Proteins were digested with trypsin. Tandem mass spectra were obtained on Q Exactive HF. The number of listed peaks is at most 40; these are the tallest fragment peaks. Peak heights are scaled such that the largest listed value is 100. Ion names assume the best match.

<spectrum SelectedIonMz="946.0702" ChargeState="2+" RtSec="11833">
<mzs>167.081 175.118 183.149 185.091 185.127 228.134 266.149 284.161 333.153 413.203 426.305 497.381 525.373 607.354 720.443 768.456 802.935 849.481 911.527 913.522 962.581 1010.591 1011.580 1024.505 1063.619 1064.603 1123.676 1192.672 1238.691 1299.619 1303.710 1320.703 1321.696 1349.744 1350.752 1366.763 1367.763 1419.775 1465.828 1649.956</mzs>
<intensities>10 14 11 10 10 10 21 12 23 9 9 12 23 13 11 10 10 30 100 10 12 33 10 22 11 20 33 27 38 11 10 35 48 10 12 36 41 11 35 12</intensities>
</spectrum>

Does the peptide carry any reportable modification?
No, none to report.

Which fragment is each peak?
175.118	y1
185.127	int IA
228.134	int VQ
426.305	b4
497.381	a5
525.373	b5
768.456	b7
911.527	y8
1010.591	y9
1123.676	y10
1238.691	y11
1349.744	y12-NH3
1350.752	y12-NH3 iso1
1366.763	y12
1367.763	y12 iso1
1465.828	y13
1649.956	y15

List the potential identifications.
KIALVQDLVPVLEQVAR [0.99]

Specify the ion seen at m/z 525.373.
You are looking at b5 at m/z 525.373, which corresponds to the first 5 residues (KIALV), charge 1+.